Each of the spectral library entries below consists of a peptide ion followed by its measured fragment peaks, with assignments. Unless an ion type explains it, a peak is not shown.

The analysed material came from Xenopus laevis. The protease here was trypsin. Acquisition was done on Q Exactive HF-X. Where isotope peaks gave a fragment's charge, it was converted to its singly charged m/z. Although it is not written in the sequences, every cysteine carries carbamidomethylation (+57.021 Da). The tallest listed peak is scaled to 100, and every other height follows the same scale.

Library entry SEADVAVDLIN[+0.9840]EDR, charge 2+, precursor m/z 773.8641
102.055 5 Imm-E
171.112 4 internal VA
175.119 25 y1+
187.107 4 internal DV-CO
189.087 30 a2+
215.103 4 internal DV
217.082 72 b2+
270.108 4 b3-H2O+
286.139 18 internal ADV
288.119 16 b3+
290.145 10 y2+
298.103 4 internal EAD-H2O
316.114 5 internal EAD
357.176 7 internal ADVA
385.134 13 b4-H2O+
399.223 3 internal AVDL
403.145 47 b4+
419.188 13 y3+
474.218 10 a5+
484.203 10 b5-H2O+
502.213 11 b5+
534.213 11 y4+
555.241 7 b6-H2O+
573.250 7 b6+
647.300 12 y5+
760.382 32 y6+
875.410 52 y7+
974.479 58 y8+
1045.517 100 y9+
1144.588 34 y10+
1259.614 20 y11+
1330.653 19 y12+
Confidence in the match: probable

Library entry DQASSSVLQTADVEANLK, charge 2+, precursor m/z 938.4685
101.071 6 Imm-Q
129.102 25 y1-H2O+
147.112 5 y1+
226.082 6 b2-H2O+
227.067 13 b2-NH3+
244.093 97 b2+
260.197 7 y2+
297.119 10 b3-H2O+
298.103 5 b3-NH3+
315.130 58 b3+
374.239 11 y3+
384.151 12 b4-H2O+
385.133 6 b4-NH3+
402.162 15 b4+
414.197 6 internal VEAN
428.214 4 internal EANL
445.277 24 y4+
471.183 12 b5-H2O+
558.216 13 b6-H2O+
574.319 33 y5+
657.283 18 b7-H2O+
673.390 29 y6+
772.399 6 y15-H2O++
788.418 27 y7+
859.453 34 y8+
960.499 63 y9+
1070.549 7 y10-H2O+
1071.533 33 y10-NH3+
1088.557 48 y10+
1201.641 100 y11+
1300.711 27 y12+
1387.737 34 y13+
1474.771 28 y14+
1561.802 10 y15+
1562.818 11 y15+ 13C
Confidence in the match: secure

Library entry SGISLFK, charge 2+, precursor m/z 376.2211
117.066 33 a2+
120.081 50 Imm-F
129.102 42 y1-H2O+
130.086 16 y1-NH3+
145.061 31 b2+
147.113 41 y1+
173.129 10 internal IS-CO
201.123 18 internal IS
258.144 6 b3+
276.170 13 y2-H2O+
294.182 69 y2+
407.266 10 y3+
494.297 100 y4+
607.380 18 y5+
664.403 41 y6+
Confidence in the match: secure

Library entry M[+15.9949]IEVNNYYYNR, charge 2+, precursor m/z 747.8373
136.076 13 Imm-Y
175.119 18 y1+
197.128 30 b2-CH4SO+
233.132 100 a2+
261.127 40 b2+
289.161 10 y2+
326.172 21 b3-CH4SO+
390.169 42 b3+
438.188 8 y6-NH3++
452.225 15 y3+
615.287 20 y4+
778.352 13 y5+
892.393 22 y6+
1006.436 74 y7+
1088.475 7 y8-NH3+
1105.505 64 y8+
1216.528 23 y9-H2O+
1234.548 93 y9+
Confidence in the match: secure

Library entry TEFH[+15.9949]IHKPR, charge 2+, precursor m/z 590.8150
102.055 8 Imm-E
110.071 24 Imm-H
112.087 3 Imm-R-NH3
120.081 11 Imm-F
158.092 7 y1-NH3+
175.119 21 y1+
203.102 41 a2+
213.087 4 b2-H2O+
231.097 36 b2+
266.161 13 internal HK
272.171 79 y2+
301.129 6 internal FH[+15.9949]
393.721 4 y6-NH3++
400.266 37 y3+
513.205 4 b4-H2O+
531.219 10 b4+
537.324 23 y4+
540.292 3 y8++
581.808 14 precursor-H2O++
616.304 4 a5+
644.301 6 b5+
650.409 16 y5+
753.364 4 a6+
781.362 10 b6+
786.435 14 y6-NH3+
803.464 22 y6+
909.459 13 b7+
950.530 100 y7+
1061.562 30 y8-H2O+
1079.574 3 y8+
Confidence in the match: probable